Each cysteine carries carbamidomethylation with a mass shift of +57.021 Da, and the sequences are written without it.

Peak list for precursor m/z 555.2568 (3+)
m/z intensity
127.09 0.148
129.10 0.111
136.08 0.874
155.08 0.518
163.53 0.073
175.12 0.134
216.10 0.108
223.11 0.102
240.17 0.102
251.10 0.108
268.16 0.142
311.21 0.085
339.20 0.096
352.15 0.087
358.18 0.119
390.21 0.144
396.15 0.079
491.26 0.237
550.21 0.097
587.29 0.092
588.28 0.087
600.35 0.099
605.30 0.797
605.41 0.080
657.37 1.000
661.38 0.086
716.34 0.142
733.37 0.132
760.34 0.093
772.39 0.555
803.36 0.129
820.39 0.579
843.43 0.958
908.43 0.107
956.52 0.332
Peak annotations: 175.12 = y1 +R | 390.21 = y3 +SQ | 491.26 = y4 +T | 605.30 = y5 +N | 820.39 = y7 +SQ | 251.10 = b2 +YS | 587.29 = y5-H2O | 588.28 = y5-NH3 | 716.34 = y6-NH3 | 358.18 = y6-H2O++ | 803.36 = y7-NH3 | 550.21 = b5-H2O | 223.11 = a2 | 352.15 = a3 | 216.10 = int SQ | 136.08 = immonium Y
Best hit: YSETSYLSQNTSQR
Estimated confidence: 0.99
Also possible: none
Elemental formula: C69H106N20O28; Calculated monoisotopic mass: 1662.7485 Da; Intensity explained: 44%; Backbone bonds with an ion: 6 of 13; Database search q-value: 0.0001; Source protein: Proteoglycan 4 isoform X1 (LOC113497852, A0A7E5VYH8)

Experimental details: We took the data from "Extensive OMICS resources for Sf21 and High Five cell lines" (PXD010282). Species listed for the study: Spodoptera frugiperda and Trichoplusia ni. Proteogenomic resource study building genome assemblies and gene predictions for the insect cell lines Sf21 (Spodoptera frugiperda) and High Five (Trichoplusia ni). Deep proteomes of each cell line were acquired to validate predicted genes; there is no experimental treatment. Experimental condition: strain: High Five; material: cells; extract: tryptic peptides, high pH reversed-phase prefractionated; method: MaxQuant Andromeda peak list, HCD FTMS. Proteins were subjected to digestion with trypsin. Charge deconvolution was applied to those fragments whose charge was readable.